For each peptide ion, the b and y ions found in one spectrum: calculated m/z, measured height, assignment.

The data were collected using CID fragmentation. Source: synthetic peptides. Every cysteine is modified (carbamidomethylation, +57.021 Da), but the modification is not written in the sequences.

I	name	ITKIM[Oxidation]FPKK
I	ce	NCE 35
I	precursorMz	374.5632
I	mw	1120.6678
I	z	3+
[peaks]
147.113; 10 (y1)
215.139; 8 (b2)
228.663; 5 (b4^2+)
260.168; 1 (y4^2+)
275.208; 2 (y2)
333.686; 2 (y5^2+)
343.234; 4 (b3)
390.228; 6 (y6^2+)
454.275; 39 (y7^2+)
456.318; 2 (b4)
488.288; 13 (b8^2+)
504.799; 100 (y8^2+)
519.329; 3 (y4)
603.353; 2 (b5)
779.448; 3 (y6)

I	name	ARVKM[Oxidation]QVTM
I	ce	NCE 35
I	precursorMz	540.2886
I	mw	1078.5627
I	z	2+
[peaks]
228.146; 20 (b2)
251.106; 30 (y2)
301.676; 5 (b5^2+)
327.214; 12 (b3)
350.174; 3 (y3)
365.705; 23 (b6^2+)
415.239; 91 (b7^2+)
426.720; 2 (y7^2+)
455.309; 27 (b4)
465.763; 100 (b8^2+)
478.233; 5 (y4)
504.770; 4 (y8^2+)
602.344; 16 (b5)
625.268; 5 (y5)
730.403; 20 (b6)
753.363; 2 (y6)
829.471; 62 (b7)
852.432; 5 (y7)
930.519; 1 (b8)

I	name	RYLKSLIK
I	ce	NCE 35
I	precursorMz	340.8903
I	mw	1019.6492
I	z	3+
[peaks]
147.113; 34 (y1)
187.144; 4 (y3^2+)
230.660; 16 (y4^2+)
260.197; 32 (y2)
281.179; 12 (b4^2+)
294.708; 8 (y5^2+)
320.172; 20 (b2)
324.695; 14 (b5^2+)
373.281; 22 (y3)
381.237; 18 (b6^2+)
433.256; 100 (b3)
437.779; 30 (b7^2+)
460.313; 84 (y4)
561.351; 54 (b4)
588.408; 4 (y5)
648.383; 2 (b5)